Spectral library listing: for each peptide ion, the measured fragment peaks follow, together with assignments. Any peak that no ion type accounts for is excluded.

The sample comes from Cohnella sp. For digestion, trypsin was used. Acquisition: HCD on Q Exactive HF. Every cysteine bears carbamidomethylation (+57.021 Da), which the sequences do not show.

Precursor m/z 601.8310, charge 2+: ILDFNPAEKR
(102.06;1829) (imm(E))
(120.08;2228) (imm(F))
(175.12;3605) (y1)
(199.18;8076) (a2)
(227.18;2925) (b2)
(303.22;1543) (y2)
(342.20;3071) (b3)
(431.24;2751) (y7(2+))
(488.75;2215) (y8(2+))
(545.29;2379) (y9(2+))
(714.39;2602) (y6)
(861.46;3560) (y7)
(959.46;1267) (y8-NH3)
(976.49;10000) (y8)
(1089.58;1255) (y9)
Estimated confidence: very high

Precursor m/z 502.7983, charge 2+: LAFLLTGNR
(120.08;7344) (imm(F))
(157.13;3589) (a2)
(175.12;827) (y1)
(185.13;4326) (b2)
(191.12;303) (int AF-CO)
(199.18;309) (int LL-CO)
(215.14;155) (int LT)
(219.11;385) (int AF)
(227.18;431) (int LL)
(233.17;3069) (int FL-CO)
(261.16;1946) (int FL)
(272.13;151) (y2-NH3)
(280.66;200) (y5(2+))
(289.16;184) (y2)
(332.20;4207) (b3)
(346.18;1947) (y3)
(374.24;394) (int FLL)
(401.73;138) (y7-H2O(2+))
(417.29;636) (a4)
(430.21;275) (y4-NH3)
(445.28;681) (b4)
(447.23;6045) (y4)
(542.31;448) (y5-H2O)
(543.29;256) (y5-NH3)
(560.32;10000) (y5)
(655.39;247) (y6-H2O)
(673.40;4700) (y6)
(802.46;190) (y7-H2O)
(820.47;5024) (y7)
(891.50;1798) (y8)
Estimated confidence: very high